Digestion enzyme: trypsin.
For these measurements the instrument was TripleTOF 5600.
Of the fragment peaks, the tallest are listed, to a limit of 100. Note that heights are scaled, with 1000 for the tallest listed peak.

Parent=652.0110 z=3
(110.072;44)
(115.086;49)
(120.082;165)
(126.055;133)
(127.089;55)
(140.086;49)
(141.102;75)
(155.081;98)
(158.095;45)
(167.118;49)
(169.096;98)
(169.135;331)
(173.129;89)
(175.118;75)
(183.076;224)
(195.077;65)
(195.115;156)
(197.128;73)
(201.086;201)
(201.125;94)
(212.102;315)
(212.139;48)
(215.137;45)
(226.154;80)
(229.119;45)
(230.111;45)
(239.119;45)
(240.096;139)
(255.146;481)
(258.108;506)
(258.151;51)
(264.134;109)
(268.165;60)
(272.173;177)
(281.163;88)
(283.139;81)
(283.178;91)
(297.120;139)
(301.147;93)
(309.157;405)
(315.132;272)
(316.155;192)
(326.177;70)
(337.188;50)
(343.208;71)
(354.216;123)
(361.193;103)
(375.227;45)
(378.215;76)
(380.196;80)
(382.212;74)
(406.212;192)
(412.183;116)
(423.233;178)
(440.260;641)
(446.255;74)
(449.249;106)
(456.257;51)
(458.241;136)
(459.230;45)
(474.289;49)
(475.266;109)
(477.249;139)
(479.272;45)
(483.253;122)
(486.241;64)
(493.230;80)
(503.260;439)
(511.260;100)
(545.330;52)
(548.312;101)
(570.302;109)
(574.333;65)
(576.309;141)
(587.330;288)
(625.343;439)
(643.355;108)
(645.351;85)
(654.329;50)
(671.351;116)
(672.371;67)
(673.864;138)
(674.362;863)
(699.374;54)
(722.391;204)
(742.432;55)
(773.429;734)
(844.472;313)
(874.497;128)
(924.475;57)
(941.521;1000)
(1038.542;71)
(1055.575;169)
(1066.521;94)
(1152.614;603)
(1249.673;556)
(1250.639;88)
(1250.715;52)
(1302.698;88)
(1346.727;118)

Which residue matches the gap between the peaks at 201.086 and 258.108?
Taking the difference yields 57.022, in agreement with glycine (G), residue mass 57.021.

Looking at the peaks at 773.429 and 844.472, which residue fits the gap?
gap=71.043; residue=alanine (A); residue mass=71.037

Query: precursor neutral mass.
1953.011 Da, which is the difference m/z − 1.00728 multiplied by 3.

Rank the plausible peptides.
{"[+42.0106]-SAGGPVPPPPNPAVSFPAPR": "very strong"}

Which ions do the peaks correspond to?
175.118 = y1+, 272.173 = y2+, 343.208 = y3+, 440.260 = y4+, 587.330 = y5+, 674.362 = y6+, 773.429 = y7+, 844.472 = y8+, 941.521 = y9+, 1055.575 = y10+, 1152.614 = y11+, 1249.673 = y12+, 625.343 = y12++, 1346.727 = y13+, 673.864 = y13++, 722.391 = y14++, 201.086 = b2+, 258.108 = b3+, 315.132 = b4+, 412.183 = b5+, 511.260 = b6+, 158.095 = y1-NH3+, 255.146 = y2-NH3+, 326.177 = y3-NH3+, 423.233 = y4-NH3+, 570.302 = y5-NH3+, 378.215 = y7-H2O++, 1038.542 = y10-NH3+, 183.076 = b2-H2O+, 240.096 = b3-H2O+, 297.120 = b4-H2O+, 230.111 = a3+, 483.253 = a6+, 141.102 = int(PA-CO), 155.081 = int(GP), 167.118 = int(PP-CO), 169.096 = int(PA), 169.135 = int(PV-CO), 195.115 = int(PP), 197.128 = int(PV), 212.102 = int(PN), 268.165 = int(PAV), 283.139 = int(NPA), 309.157 = int(PPN), 380.196 = int(PNPA), 406.212 = int(PPPN), 477.249 = int(PPNPA), 503.260 = int(PPPPN), 120.082 = imm(F)

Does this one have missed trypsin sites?
No.

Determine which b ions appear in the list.
b2, b3, b4, b5 and b6.

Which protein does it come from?
Mal, T cell differentiation protein 2 (MAL2, G1TP04), residues 2 to 21.

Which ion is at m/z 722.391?
m/z 722.391 represents y14++, namely the last 14 residues (PPPPNPAVSFPAPR), charge 2+.